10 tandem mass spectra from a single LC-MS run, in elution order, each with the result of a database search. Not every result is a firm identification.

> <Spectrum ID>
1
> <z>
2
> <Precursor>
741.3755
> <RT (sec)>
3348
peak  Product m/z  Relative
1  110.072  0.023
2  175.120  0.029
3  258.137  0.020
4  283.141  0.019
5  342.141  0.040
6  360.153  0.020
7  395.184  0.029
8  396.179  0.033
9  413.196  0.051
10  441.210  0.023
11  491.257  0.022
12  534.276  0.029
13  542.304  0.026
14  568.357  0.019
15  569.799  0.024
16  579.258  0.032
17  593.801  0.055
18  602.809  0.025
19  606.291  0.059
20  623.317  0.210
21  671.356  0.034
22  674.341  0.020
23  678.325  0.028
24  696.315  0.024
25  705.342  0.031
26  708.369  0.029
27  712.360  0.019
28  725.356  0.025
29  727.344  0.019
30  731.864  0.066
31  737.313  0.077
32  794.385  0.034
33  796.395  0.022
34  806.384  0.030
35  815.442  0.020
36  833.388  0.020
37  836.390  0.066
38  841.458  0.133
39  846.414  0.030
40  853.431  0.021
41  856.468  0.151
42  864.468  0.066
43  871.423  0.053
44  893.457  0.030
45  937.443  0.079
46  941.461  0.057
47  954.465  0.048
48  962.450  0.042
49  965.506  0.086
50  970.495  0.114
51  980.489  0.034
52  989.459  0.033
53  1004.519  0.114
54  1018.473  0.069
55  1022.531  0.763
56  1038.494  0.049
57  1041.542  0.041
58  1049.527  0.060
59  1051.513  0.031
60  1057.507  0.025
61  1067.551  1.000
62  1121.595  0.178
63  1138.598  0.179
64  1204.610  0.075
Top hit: SGNTVGTQIPYSTR at M+1 (90%)
Modified residues: none | Chemical formula: C62H101N19O23 | Cleavages seen: 6 of 13 | Taxon: Toxoplasma gondii
Labelled peaks:
| m/z | ion |
|---|---|
| 175.120 | y1 |
| 342.141 | b4-H2O |
| 360.153 | b4 |
| 441.210 | b5-H2O |
| 606.291 | y5-NH3 |
| 623.317 | y5 |
| 727.344 | b8-H2O |
| 731.864 | precursor-H2O^2 |
| 864.468 | y7 |
| 965.506 | y8 |
| 1004.519 | y9-H2O |
| 1022.531 | y9 |
| 1121.595 | y10 |

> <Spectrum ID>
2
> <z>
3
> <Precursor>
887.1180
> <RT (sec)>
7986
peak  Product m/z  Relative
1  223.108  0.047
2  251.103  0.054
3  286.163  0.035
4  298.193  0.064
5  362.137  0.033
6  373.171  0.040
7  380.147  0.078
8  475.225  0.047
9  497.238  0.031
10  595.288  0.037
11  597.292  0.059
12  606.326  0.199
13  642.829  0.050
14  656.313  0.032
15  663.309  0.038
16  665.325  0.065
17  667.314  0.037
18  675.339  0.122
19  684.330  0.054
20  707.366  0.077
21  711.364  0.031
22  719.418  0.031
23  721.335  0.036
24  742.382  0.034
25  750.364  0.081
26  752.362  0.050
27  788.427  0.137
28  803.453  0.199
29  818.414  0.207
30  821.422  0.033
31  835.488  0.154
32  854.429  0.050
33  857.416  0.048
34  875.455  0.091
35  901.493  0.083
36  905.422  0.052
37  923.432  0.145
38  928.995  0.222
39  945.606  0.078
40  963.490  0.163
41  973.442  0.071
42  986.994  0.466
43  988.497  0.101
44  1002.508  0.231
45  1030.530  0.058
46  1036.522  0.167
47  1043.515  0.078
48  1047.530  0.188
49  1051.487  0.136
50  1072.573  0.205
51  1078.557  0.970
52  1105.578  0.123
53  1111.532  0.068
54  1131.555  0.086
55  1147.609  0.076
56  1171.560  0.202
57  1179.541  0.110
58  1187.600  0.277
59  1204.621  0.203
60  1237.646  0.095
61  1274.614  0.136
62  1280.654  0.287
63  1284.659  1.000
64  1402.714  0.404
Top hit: NPTSAAAAPPSSLDAASALC(cam)PPHLPSR at M+3 (60%)
Labelled peaks:
| m/z | ion |
|---|---|
| 595.288 | b7-H2O |
| 667.314 | b8-NH3 |
| 684.330 | b8 |
| 803.453 | y7 |
| 963.490 | y8 |
| 986.994 | y19^2 |
| 1147.609 | y10 |

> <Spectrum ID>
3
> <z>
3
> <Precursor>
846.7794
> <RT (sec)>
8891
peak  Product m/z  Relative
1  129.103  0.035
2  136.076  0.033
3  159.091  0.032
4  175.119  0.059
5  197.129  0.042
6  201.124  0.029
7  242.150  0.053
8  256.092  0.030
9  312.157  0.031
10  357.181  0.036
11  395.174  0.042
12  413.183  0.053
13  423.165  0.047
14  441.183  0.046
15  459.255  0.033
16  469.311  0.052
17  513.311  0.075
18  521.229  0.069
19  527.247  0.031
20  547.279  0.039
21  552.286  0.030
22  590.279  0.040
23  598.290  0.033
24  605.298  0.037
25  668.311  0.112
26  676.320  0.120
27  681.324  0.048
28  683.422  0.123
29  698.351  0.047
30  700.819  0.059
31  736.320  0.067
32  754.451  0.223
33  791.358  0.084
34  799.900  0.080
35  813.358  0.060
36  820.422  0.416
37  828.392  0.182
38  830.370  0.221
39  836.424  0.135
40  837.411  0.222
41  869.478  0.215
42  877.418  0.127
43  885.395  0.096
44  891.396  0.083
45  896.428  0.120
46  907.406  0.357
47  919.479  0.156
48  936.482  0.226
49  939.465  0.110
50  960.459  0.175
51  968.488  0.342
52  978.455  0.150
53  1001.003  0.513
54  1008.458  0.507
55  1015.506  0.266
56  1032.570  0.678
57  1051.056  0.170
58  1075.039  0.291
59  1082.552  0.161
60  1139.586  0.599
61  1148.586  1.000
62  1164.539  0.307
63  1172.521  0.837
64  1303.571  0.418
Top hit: LQFSLNGRPAGDAVGNADAAVGPALR at M+1 (45%)
Labelled peaks:
| m/z | ion |
|---|---|
| 175.119 | y1 |
| 242.150 | b2 |
| 513.311 | y5 |
| 547.279 | y12-H2O^2 |
| 683.422 | y7 |
| 754.451 | y8 |
| 869.478 | y9 |
| 1075.039 | y23^2 |
| 1139.586 | y24-H2O^2 |
| 1148.586 | y24^2 |

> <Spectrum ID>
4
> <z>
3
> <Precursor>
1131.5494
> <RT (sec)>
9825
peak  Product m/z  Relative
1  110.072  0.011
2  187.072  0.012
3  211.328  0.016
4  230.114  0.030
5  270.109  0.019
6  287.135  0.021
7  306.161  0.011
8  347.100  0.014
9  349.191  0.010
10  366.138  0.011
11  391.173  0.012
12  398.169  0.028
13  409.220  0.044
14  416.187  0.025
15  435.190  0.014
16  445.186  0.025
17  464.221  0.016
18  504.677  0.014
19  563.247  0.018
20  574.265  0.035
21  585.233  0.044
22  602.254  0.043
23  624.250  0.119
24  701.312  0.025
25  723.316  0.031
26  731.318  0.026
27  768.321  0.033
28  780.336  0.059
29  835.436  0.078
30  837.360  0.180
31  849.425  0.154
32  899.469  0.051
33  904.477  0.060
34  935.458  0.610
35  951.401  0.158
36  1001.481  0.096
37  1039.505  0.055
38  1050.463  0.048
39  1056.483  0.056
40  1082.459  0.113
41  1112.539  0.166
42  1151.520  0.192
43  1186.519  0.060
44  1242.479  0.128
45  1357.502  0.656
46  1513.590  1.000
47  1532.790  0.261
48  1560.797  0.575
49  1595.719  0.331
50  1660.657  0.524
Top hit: DGNTGTLYVRPVSTVHVSGNWTDPNSLDAYR at M+1 (55%)
Labelled peaks:
| m/z | ion |
|---|---|
| 110.072 | imm. H |
| 409.220 | y3 |
| 445.186 | internal SGNW |
| 849.425 | b16^2 |
| 935.458 | y8 |
| 1112.539 | b21-NH3^2 |
| 1151.520 | y10 |
| 1560.797 | b15 |
| 1595.719 | y14 |

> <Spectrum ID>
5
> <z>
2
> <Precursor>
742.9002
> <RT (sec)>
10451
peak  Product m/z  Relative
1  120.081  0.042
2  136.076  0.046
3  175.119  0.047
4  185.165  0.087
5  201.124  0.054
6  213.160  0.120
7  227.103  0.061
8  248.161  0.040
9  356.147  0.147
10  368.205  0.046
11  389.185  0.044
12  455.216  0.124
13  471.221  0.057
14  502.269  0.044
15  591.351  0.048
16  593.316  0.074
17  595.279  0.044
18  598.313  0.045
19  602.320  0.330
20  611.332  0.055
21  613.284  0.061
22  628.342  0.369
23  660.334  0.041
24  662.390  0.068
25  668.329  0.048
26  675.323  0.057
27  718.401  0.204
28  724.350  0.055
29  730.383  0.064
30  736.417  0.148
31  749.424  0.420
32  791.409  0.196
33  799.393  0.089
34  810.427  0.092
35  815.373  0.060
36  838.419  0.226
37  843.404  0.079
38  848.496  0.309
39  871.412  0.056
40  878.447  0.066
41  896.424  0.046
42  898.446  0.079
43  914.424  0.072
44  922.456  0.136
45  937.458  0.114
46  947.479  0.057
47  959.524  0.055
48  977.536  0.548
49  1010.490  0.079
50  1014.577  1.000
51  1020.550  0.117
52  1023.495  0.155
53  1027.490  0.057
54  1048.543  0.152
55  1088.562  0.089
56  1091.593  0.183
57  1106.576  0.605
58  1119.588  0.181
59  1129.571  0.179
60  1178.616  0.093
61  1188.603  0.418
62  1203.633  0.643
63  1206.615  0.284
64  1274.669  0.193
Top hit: AGLNDPNRPIASLF (70%)
Labelled peaks:
| m/z | ion |
|---|---|
| 120.081 | imm. F |
| 368.205 | internal PNR |
| 471.221 | b5 |
| 810.427 | a8 |
| 838.419 | b8 |
| 1014.577 | y9 |
| 1048.543 | b10 |
| 1091.593 | a11 |
| 1119.588 | b11 |
| 1188.603 | b12-H2O |
| 1206.615 | b12 |

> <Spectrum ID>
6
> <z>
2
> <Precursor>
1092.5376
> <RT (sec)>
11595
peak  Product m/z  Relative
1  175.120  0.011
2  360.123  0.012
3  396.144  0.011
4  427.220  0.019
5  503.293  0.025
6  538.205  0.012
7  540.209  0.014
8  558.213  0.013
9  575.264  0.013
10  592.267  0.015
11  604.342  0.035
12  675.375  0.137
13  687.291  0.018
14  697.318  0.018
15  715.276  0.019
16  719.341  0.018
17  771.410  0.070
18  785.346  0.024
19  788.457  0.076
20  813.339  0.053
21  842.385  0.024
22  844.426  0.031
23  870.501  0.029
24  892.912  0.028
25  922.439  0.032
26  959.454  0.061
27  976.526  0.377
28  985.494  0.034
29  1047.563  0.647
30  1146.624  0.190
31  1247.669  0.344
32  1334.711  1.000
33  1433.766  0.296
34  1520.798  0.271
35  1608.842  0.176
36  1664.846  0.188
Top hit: TEGGSSGSSVSTVAGMIATSAIGR at M+1 (99%)
Modified residues: none | Chemical formula: C87H151N27O36S | Cleavages seen: 13 of 23 | Taxon: Toxoplasma gondii
Labelled peaks:
| m/z | ion |
|---|---|
| 175.120 | y1 |
| 503.293 | y5 |
| 558.213 | b7-H2O |
| 604.342 | y6 |
| 675.375 | y7 |
| 788.457 | y8 |
| 976.526 | y10 |
| 1047.563 | y11 |
| 1146.624 | y12 |
| 1247.669 | y13 |
| 1334.711 | y14 |
| 1433.766 | y15 |
| 1520.798 | y16 |
| 1664.846 | y18 |

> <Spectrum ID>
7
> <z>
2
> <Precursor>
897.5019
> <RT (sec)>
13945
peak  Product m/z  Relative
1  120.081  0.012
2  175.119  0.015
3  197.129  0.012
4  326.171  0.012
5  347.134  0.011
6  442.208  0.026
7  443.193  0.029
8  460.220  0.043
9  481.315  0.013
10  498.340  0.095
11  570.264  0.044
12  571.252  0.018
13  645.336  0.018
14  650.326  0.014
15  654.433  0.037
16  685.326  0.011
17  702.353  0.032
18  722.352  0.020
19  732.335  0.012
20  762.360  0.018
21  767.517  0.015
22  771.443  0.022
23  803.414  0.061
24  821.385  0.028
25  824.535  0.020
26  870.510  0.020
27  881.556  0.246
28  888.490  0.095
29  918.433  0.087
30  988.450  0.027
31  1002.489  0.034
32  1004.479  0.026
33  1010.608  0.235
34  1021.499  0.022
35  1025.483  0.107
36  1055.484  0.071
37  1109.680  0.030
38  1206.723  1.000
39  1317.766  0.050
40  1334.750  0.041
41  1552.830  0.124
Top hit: QLW(diox)QPVEGGLGVPLLR (90%)
Modified residues: dioxidation on W3 | Chemical formula: C82H132N22O23 | Cleavages seen: 11 of 15 | Taxon: Toxoplasma gondii
Labelled peaks:
| m/z | ion |
|---|---|
| 175.119 | y1 |
| 197.129 | internal PV |
| 326.171 | internal PVE |
| 347.134 | internal W(diox)Q |
| 442.208 | b3-H2O |
| 443.193 | b3-NH3 |
| 460.220 | b3 |
| 481.315 | y4-NH3 |
| 498.340 | y4 |
| 570.264 | b4-H2O |
| 571.252 | b4-NH3 |
| 654.433 | y6 |
| 685.326 | b5 |
| 767.517 | y7 |
| 824.535 | y8 |
| 881.556 | y9 |
| 888.490 | precursor-H2O^2 |
| 1010.608 | y10 |
| 1109.680 | y11 |
| 1206.723 | y12 |
| 1317.766 | y13-NH3 |
| 1552.830 | y14 |

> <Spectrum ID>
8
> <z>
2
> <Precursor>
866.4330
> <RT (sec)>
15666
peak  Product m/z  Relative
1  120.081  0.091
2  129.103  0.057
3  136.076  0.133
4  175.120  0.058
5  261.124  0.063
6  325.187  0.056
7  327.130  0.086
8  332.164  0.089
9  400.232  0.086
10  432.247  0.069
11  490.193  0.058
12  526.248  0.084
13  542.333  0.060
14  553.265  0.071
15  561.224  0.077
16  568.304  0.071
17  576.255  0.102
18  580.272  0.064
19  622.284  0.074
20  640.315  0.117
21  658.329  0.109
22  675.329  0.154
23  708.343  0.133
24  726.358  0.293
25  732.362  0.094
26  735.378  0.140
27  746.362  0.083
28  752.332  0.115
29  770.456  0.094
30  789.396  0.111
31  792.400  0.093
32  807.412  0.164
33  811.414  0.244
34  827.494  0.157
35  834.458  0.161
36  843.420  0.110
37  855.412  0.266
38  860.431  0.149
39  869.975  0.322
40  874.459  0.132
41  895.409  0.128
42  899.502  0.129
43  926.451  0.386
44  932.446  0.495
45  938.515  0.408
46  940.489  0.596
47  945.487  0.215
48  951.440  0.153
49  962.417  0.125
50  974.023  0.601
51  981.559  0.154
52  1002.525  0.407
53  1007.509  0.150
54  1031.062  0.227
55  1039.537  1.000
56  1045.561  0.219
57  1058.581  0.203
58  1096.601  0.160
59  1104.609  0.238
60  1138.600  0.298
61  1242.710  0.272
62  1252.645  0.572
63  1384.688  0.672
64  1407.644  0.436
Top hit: VMTFNVLAESLTDYK at M+1 (85%); or VMTFN(deam)VLAESLTDYK (5%)
A deamidated peptide is hard to tell from a heavier isotope of the unmodified one.
Modified residues: none | Chemical formula: C78H123N17O25S | Cleavages seen: 8 of 14 | Taxon: Toxoplasma gondii
Labelled peaks for the first candidate:
| m/z | ion |
|---|---|
| 120.081 | imm. F |
| 129.103 | y1-H2O |
| 136.076 | imm. Y |
| 332.164 | b3 |
| 526.248 | y4 |
| 576.255 | b5-NH3 |
| 726.358 | y6 |
| 855.412 | y7 |
| 926.451 | y8 |
| 1039.537 | y9 |
| 1138.600 | y10 |
| 1252.645 | y11 |

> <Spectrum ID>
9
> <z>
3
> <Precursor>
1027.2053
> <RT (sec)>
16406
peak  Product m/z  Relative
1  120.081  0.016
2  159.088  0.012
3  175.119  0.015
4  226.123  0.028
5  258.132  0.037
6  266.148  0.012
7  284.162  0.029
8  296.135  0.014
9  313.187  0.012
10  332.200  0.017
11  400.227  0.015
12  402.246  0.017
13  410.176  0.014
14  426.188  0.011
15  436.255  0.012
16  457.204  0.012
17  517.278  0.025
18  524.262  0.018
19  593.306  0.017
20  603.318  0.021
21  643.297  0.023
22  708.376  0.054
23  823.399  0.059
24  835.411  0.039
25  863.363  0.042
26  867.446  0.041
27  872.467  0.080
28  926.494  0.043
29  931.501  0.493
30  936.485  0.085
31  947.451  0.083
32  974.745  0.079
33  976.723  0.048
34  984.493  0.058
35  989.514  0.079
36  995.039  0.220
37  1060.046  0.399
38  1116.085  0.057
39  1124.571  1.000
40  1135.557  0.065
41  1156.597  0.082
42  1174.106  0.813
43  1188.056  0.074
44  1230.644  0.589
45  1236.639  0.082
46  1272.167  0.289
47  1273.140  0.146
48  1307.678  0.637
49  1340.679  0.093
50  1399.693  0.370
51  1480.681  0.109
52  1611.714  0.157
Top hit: LTSVAM(ox)LVEAADKEGEVFSGPVYLRPQR at M+1 (90%)
Modified residues: oxidation on M6 | Chemical formula: C136H220N36O43S | Cleavages seen: 8 of 27 | Taxon: Toxoplasma gondii
Labelled peaks:
| m/z | ion |
|---|---|
| 120.081 | imm. F |
| 175.119 | y1 |
| 284.162 | b3-H2O |
| 400.227 | y3 |
| 867.446 | y15^2 |
| 931.501 | y16^2 |
| 1060.046 | y19^2 |
| 1124.571 | y20^2 |
| 1174.106 | y21^2 |
| 1230.644 | y22^2 |

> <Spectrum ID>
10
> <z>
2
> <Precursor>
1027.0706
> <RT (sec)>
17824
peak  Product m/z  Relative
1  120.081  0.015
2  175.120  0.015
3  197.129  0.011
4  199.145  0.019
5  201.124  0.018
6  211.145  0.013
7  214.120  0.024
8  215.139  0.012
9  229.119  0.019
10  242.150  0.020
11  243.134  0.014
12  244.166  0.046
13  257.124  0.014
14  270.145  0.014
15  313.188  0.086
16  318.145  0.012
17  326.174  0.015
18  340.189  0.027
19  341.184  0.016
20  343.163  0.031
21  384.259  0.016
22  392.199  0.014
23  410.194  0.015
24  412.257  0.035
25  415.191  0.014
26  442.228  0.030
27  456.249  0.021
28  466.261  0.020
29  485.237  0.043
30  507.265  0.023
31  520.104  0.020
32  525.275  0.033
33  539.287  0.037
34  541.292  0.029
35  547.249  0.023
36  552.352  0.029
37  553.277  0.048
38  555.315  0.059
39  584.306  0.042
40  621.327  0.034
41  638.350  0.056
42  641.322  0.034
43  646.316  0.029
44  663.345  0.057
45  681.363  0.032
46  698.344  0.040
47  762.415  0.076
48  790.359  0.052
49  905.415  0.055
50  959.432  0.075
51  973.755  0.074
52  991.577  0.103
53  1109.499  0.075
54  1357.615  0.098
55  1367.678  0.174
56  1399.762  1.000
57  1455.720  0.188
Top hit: no reliable match

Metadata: Organisms in this study: Homo sapiens and Toxoplasma gondii RH. Experimental condition: strain: RH AP2XII-1 mAID / AP2XI-2 mAID; material: infected human foreskin fibroblast cells; genotype: AP2XII-1 and AP2XI-2 conditional double knockdown (auxin-inducible degron); treatment: indole-3-acetic acid (AP2 depletion); time: 48 h; medium: DMEM with 10% fetal bovine serum. Cleaved with trypsin. The data come from Q Exactive HF.